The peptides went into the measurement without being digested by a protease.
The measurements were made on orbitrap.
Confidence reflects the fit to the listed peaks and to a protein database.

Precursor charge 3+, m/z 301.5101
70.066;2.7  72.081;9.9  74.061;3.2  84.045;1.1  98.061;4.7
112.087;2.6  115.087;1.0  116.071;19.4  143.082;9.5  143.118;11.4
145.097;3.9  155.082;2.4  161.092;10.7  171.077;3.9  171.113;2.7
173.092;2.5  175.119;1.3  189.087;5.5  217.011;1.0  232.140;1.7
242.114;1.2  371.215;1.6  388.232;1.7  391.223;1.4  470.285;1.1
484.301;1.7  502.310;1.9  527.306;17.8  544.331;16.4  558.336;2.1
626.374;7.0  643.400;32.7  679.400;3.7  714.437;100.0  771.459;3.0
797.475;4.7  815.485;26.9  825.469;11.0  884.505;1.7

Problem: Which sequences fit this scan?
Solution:
1. STAVGVRGR (0.99)

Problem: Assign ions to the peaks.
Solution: 714.44 (y7) | 643.40 (y6) | 815.49 (y8) | 527.31 (y5-NH3) | 544.33 (y5) | 143.12 (internal AV-CO) | 161.09 (a2) | 72.08 (imm V) | 626.37 (y6-NH3) | 189.09 (b2) | 797.48 (y8-H2O) | 171.08 (b2-H2O) | 145.10 (internal TA-CO) | 74.06 (imm T) | 171.11 (internal AV) | 112.09 (imm R-NH3) | 173.09 (internal TA) | 155.08 (internal TA-H2O) | 232.14 (y2) | 371.22 (y3-NH3) | 175.12 (y1) | 242.11 (b3-H2O) | 470.29 (y4-NH3)

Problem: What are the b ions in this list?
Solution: b2.

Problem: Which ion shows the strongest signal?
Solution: The peak at m/z 714.437 comes from y7, that is, the last 7 residues (AVGVRGR), charge 1+.